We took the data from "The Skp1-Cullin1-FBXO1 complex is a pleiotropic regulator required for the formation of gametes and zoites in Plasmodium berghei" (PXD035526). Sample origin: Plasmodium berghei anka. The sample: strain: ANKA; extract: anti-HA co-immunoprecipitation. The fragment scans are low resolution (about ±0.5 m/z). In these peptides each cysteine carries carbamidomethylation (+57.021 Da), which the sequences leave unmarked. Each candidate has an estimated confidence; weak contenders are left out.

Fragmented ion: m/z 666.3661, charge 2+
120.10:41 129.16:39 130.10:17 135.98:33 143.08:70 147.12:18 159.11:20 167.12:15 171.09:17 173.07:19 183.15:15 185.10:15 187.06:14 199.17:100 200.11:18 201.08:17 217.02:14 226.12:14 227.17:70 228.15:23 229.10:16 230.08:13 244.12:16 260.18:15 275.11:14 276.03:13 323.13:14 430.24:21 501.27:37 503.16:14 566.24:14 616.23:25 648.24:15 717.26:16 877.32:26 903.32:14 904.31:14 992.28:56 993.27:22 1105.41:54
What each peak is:
147.12 y(1)
260.18 y(2)
430.24 y(4)
501.27 y(5)
616.23 y(6)
717.26 y(7)
877.32 y(8)
992.28 y(9)
1105.41 y(10)
227.17 b(2)
129.16 y(1)-18
199.17 a(2)
993.27 y(9) 13C
Putative IDs:
1. ILIDCTN[+0.9840]AGLIK - 0.99
Mods: deamidation on N7
Elemental formula: C58H102N14O19S
Calculated monoisotopic mass: 1330.7166 Da
Intensity explained: 49%
Bonds covered: 9 of 11
Order not fixed by the main ion series: G9-L10